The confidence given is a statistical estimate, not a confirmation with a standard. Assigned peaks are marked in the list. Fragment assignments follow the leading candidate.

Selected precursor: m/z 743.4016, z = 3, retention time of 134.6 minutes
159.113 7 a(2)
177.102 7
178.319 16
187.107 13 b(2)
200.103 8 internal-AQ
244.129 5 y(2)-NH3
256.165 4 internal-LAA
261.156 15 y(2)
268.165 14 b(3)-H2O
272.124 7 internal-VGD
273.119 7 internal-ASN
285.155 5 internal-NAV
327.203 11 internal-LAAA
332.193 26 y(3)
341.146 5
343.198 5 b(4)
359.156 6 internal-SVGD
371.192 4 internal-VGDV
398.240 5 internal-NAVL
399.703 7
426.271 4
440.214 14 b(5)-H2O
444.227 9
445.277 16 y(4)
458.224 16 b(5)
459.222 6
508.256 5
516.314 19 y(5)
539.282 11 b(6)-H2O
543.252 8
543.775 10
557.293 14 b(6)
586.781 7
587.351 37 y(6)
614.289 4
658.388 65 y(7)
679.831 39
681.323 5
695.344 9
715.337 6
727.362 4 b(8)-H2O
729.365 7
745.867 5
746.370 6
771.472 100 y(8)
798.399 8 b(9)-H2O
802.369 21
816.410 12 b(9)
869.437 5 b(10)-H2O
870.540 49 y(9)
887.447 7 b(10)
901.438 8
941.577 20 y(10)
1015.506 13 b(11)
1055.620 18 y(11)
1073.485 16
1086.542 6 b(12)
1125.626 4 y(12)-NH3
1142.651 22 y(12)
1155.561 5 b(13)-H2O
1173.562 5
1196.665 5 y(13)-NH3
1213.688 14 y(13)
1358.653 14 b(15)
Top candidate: VSVGDVSTAAQASNAVLAAAIANK (near certain, 99%)
Molecular formula: C94H162N28O34
Bond coverage: 18 of 23
Measured neutral mass: 2227.183 Da
Residues whose order the peaks leave open: V1-S2, V3-G4, S7-A9, N23-K24

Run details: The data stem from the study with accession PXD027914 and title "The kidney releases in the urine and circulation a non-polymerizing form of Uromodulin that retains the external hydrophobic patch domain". Experimental condition: organism: Homo sapiens; method: Orbitrap Fusion Lumos, trypsin digest, EThcD. Proteins were subjected to digestion with trypsin. The fragmentation method was HCD.